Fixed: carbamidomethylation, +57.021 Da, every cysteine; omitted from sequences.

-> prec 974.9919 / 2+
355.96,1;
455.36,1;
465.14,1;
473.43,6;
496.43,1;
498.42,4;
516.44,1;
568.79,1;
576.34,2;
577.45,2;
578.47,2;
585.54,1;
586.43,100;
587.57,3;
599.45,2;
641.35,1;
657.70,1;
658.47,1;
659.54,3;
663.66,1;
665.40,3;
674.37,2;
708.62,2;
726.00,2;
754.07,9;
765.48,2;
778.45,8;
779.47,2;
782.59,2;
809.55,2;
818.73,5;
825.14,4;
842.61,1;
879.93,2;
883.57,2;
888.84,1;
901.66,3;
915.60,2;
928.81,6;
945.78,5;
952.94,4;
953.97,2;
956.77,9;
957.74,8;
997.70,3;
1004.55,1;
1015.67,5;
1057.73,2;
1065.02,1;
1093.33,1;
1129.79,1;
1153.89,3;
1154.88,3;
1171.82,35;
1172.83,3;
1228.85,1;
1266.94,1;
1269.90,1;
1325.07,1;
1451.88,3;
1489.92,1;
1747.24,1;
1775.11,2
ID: IAEEGYDPEYGARPLIR (secure)
Elemental formula: C87H133N23O28
Calculated monoisotopic mass: 1947.9690 Da
Precursor error: +0.1 ppm
Intensity explained: 66%
Cleavages seen: 6 of 16
Source protein: ATP-dependent Clp protease ATP-binding subunit ClpC (clpC, Q99W78)
Position in protein: 751-767
Interpreted peaks:
* 586.43 = y10++
* 1171.82 = y10
* 754.07 = y13++
* 778.45 = b7
* 473.43 = y8++
* 928.81 = y8-NH3
* 945.78 = y8
* 818.73 = y14++
* 498.42 = y4
* 1154.88 = y10-NH3
* 1153.89 = y10-H2O
* 1172.83 = y10 M+1
* 1451.88 = b13
* 1775.11 = b16
* 779.47 = b7 M+1

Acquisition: Derived from Staphylococcus aureus subsp. aureus str. Newman. The sample: strain: Newman; material: cells; medium: chemically defined medium without methionine; treatment: methionine addition after methionine deprivation; dose: 10 mM methionine. The proteins had been digested by trypsin. MS2 resolution: low (0.5 m/z tolerance).